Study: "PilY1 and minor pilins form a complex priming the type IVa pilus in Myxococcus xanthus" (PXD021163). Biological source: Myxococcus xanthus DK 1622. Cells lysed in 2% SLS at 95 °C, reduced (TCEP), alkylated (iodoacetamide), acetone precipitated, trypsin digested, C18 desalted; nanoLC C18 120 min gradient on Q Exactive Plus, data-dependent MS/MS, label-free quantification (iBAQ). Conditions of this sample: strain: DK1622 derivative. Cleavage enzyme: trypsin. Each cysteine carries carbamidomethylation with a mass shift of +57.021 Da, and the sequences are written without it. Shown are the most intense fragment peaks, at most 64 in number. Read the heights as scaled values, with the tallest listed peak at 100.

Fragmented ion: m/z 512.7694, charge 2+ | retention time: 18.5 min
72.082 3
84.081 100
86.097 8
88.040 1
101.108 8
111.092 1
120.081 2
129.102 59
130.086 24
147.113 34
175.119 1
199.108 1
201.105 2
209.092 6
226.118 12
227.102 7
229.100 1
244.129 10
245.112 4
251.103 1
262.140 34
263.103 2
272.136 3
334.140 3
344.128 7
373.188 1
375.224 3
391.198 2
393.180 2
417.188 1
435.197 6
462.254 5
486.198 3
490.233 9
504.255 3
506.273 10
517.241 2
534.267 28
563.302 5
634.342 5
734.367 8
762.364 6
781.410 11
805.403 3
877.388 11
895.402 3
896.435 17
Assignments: 147.113 [y1]; 262.140 [y2]; 375.224 [y3]; 462.254 [y4]; 563.302 [y5]; 634.342 [y6]; 781.410 [y7]; 896.435 [y8]; 244.129 [b2]; 391.198 [b3]; 129.102 [y1-H2O]; 130.086 [y1-NH3]; 245.112 [y2-NH3]; 226.118 [b2-H2O]; 227.102 [b2-NH3]; 373.188 [b3-H2O]; 101.108 [a1]; 504.255 [precursor-NH3²⁺]; 263.103 [internal DF]; 334.140 [internal DFA]; 84.081 [K-NH3 immonium]; 86.097 [L/I immonium]; 88.040 [D immonium]; 120.081 [F immonium]
Top hit: KDFATSIDK [high, 99%]
Chemical formula: C45H73N11O16; Theoretical neutral mass: 1023.5237 Da; Share of listed intensity explained: 75%; From protein: Nucleoside diphosphate kinase (ndk, Q1D6I7); Residues: 105-113; Taxon: Myxococcus xanthus; Order not shown by the fragments: none
Likely co-fragmented peptide: RDYVPMDK, 2+, precursor 512.25. Ions: 272.136 [b2]; 393.180 [y3]; 435.197 [b3]; 490.233 [y4]; 534.267 [b4]; 762.364 [b6]; 877.388 [b7]